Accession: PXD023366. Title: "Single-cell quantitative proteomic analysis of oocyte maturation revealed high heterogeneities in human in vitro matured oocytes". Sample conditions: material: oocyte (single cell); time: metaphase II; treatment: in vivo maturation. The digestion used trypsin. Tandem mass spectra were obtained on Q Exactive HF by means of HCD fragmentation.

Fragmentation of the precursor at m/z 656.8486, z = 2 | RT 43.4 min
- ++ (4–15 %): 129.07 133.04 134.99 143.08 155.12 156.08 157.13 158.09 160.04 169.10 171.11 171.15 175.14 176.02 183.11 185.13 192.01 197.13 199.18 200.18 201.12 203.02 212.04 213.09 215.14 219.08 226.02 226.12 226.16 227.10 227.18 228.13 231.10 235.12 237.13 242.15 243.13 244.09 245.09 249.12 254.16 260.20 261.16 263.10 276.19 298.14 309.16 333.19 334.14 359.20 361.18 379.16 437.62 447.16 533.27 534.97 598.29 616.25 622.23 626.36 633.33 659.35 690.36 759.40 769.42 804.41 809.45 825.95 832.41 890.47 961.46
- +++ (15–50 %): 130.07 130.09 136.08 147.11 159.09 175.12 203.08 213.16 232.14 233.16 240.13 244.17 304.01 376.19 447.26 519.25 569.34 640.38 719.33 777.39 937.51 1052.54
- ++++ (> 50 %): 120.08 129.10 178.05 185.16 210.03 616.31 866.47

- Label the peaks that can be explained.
  175.12: y1
359.20: y3
569.34: y5
640.38: y6
769.42: y7
866.47: y8
937.51: y9
1052.54: y10
261.16: b2
376.19: b3
158.09: y1-17
233.16: a2
298.14: int. APE
334.14: int. FDA
120.08: imm(F)

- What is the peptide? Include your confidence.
  LFDAPEAPLPSR
Certainty: secure

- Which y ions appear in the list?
  y1, y3, y5, y6, y7, y8, y9 and y10.